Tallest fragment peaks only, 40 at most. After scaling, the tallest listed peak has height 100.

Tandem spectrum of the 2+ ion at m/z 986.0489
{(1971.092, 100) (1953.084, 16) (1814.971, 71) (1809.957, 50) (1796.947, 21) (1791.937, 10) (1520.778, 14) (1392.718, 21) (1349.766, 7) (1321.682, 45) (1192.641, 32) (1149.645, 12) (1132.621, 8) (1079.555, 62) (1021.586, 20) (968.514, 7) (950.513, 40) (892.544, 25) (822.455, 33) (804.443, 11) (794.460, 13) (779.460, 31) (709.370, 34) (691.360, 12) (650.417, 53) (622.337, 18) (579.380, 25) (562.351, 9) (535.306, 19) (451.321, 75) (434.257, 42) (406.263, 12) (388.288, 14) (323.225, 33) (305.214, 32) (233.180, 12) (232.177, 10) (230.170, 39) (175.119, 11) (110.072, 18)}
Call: [TMTpro]-ETSSLQELEAQK[TMTpro] 0.99
Mods: a TMTpro tag on the N-terminus and a TMTpro tag on K12 | Formula: C72[13C]14H145N17[15N]4O30 | Precursor error: +0.8 ppm | Share of listed intensity explained: 72% | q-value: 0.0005 | Protein match: Epidermal growth factor receptor substrate 15-like 1 (EPS15L1, Q9UBC2) | Species: Homo sapiens | Neutral mass: 1970.083 Da | Residues whose order the peaks leave open: none
Peaks accounted for:
intact tag: 305.214
a1: 406.263
b1: 434.257
y1: 451.321
b2: 535.306
y2-NH3: 562.351
y2: 579.380
b3: 622.337
y3: 650.417
b4-H2O: 691.360
b4: 709.370
y4: 779.460
a5: 794.460
b5-H2O: 804.443
b5: 822.455
y5: 892.544
b6: 950.513
y6: 1021.586
b7: 1079.555
y7-NH3: 1132.621
y7: 1149.645
b8: 1192.641
b9: 1321.682
y9: 1349.766
b10: 1392.718
b11: 1520.778
p: 1971.092

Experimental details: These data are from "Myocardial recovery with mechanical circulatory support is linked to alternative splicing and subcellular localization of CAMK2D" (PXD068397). The sample was obtained from Homo sapiens. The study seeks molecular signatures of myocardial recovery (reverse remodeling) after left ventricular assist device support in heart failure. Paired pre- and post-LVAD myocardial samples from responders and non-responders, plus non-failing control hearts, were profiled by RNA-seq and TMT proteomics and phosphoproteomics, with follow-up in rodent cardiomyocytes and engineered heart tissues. Enzyme used for proteolysis: trypsin. Data acquired on Q Exactive HF-X. Peaks come from MaxQuant's processed lists, in which most multiply charged fragments are given as 1+.